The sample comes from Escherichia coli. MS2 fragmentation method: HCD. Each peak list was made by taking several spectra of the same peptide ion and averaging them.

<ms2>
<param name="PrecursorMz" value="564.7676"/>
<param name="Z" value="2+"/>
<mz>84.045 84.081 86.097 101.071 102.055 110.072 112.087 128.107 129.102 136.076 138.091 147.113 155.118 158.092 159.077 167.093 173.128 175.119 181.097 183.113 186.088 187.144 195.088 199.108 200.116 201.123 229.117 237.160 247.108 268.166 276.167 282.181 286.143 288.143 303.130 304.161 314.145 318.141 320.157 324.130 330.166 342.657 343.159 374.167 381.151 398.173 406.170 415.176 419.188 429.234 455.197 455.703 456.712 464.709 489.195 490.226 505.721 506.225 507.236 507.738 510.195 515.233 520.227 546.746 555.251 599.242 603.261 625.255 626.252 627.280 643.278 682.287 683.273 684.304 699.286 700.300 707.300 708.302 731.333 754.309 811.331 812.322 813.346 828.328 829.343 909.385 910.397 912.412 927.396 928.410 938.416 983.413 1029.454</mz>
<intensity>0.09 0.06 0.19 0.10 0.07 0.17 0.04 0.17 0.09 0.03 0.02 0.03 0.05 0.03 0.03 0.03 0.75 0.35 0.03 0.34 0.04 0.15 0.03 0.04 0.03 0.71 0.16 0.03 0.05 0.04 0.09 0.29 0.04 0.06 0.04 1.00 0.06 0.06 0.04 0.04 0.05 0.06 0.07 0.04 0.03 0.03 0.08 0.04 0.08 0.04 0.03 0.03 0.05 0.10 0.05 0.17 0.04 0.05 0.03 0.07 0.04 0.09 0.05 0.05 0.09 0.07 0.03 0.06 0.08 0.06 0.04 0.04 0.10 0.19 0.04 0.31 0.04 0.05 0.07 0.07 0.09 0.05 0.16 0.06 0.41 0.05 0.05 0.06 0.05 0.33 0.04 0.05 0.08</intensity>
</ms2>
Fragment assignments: 175.119 [y1]; 304.161 [y2]; 419.188 [y3]; 490.226 [y4]; 627.280 [y5]; 314.145 [y5(2+)]; 700.300 [y6]; 829.343 [y7]; 415.176 [y7(2+)]; 928.410 [y8]; 464.709 [y8(2+)]; 1029.454 [y9]; 515.233 [y9(2+)]; 201.123 [b2]; 429.234 [b4]; 320.157 [b6(2+)]; 158.092 [y1-NH3]; 682.287 [y6-H2O]; 683.273 [y6-NH3]; 811.331 [y7-H2O]; 812.322 [y7-NH3]; 406.170 [y7-H2O(2+)]; 910.397 [y8-H2O]; 455.703 [y8-H2O(2+)]; 506.225 [y9-H2O(2+)]; 183.113 [b2-H2O]; 282.181 [b3-H2O]; 173.128 [a2]; 229.117 [int VE]; 324.130 [int HAD]; 330.166 [int TVE]; 84.045 [imm. E-H2O]; 102.055 [imm. E]; 110.072 [imm. H]; 112.087 [imm. R-NH3]
Likeliest peptide: VTVEG(+15.99)HADER
Confidence: almost certain
Also possible: none close
PTMs: oxidation on G5
Molecular formula: C45H73N15O19
Monoisotopic mass: 1127.5207 Da
Explained intensity: 65%
Bonds covered: 9 of 9
Protein match: Peptidoglycan-associated lipoprotein (pal, P0A912)
Position in protein: 103-112
Order not shown by the fragments: none